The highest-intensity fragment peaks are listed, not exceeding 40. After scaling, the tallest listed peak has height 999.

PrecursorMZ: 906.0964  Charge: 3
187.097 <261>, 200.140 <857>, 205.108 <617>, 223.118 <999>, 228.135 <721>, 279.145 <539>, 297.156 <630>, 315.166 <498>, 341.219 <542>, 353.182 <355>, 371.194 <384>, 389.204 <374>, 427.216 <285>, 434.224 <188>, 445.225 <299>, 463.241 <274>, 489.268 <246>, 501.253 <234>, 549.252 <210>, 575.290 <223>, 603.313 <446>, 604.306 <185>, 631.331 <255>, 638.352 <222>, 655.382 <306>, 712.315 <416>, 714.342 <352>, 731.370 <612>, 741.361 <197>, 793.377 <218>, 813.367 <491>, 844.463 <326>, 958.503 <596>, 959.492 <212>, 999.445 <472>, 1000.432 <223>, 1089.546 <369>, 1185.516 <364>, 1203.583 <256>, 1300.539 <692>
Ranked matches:
1. NLLTNVSSNNNNNNNMNIQNNVEK: 0.90
PTMs: none
Molecular formula: C107H178N38O43S
Monoisotopic mass: 2715.2631 Da
Share of listed intensity explained: 44%
Bond coverage: 10 of 23
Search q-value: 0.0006
Precursor neutral mass: 2715.267 Da
Explained peaks: {"200.140": "a2", "228.135": "b2", "297.156": "int TNV-H2O", "315.166": "int TNV", "341.219": "b3", "489.268": "y4", "603.313": "y5", "638.352": "b6-NH3", "655.382": "b6", "714.342": "y6-NH3", "731.370": "y6", "844.463": "y7", "958.503": "y8", "1089.546": "y9", "1203.583": "y10"}

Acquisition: The sample was prepared from Plasmodium falciparum 3D7. Digestion protease: trypsin. Tandem mass spectra were obtained on Q Exactive HF-X by means of HCD fragmentation.